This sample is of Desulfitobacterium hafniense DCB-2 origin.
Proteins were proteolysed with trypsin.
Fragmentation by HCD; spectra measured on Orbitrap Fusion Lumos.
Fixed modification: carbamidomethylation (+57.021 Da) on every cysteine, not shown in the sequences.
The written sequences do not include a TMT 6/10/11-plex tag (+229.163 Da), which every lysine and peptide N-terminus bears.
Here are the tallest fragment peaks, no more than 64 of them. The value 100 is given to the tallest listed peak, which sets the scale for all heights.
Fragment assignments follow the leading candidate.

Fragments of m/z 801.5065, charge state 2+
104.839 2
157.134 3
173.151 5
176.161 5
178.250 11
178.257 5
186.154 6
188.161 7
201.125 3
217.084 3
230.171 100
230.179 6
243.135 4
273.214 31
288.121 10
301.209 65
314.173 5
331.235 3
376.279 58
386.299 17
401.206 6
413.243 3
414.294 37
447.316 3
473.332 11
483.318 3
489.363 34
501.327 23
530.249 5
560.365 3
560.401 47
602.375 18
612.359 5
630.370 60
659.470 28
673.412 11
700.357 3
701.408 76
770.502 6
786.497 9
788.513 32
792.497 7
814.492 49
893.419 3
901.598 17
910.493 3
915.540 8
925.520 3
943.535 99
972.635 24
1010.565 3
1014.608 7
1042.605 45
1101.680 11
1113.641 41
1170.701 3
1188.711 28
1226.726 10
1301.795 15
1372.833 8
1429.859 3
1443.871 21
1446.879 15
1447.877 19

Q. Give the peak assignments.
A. 201.125 is internal IS, 217.084 is internal SE, 230.171 is cleaved tag, 243.135 is internal IE, 273.214 is a1, 288.121 is internal SEA, 301.209 is b1, 314.173 is internal EAI, 376.279 is y1, 386.299 is a2, 401.206 is internal ISEA, 413.243 is internal AIEV, 414.294 is b2, 473.332 is a3, 483.318 is b3-H2O, 489.363 is y2, 501.327 is b3, 560.401 is y3, 602.375 is a4, 612.359 is b4-H2O, 630.370 is b4, 659.470 is y4, 673.412 is a5, 701.408 is b5, 770.502 is y5-H2O, 786.497 is a6, 788.513 is y5, 792.497 is precursor-H2O(2+), 814.492 is b6, 901.598 is y6, 915.540 is a7, 925.520 is b7-H2O, 943.535 is b7, 972.635 is y7, 1014.608 is a8, 1042.605 is b8, 1101.680 is y8, 1113.641 is b9, 1170.701 is y9-H2O, 1188.711 is y9, 1226.726 is b10, 1301.795 is y10

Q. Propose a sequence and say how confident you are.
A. AISEAIEVALK, firm

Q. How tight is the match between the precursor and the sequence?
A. The error is +11.2 ppm relative to the theoretical m/z of 801.4976.

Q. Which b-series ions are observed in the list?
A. b1, b2, b3, b4, b5, b6, b7, b8, b9 and b10.

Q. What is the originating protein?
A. tryptophan synthase (Dhaf_0861, B8FX38), residues 212 to 222.

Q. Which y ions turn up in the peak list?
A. y1, y2, y3, y4, y5, y6, y7, y8, y9 and y10.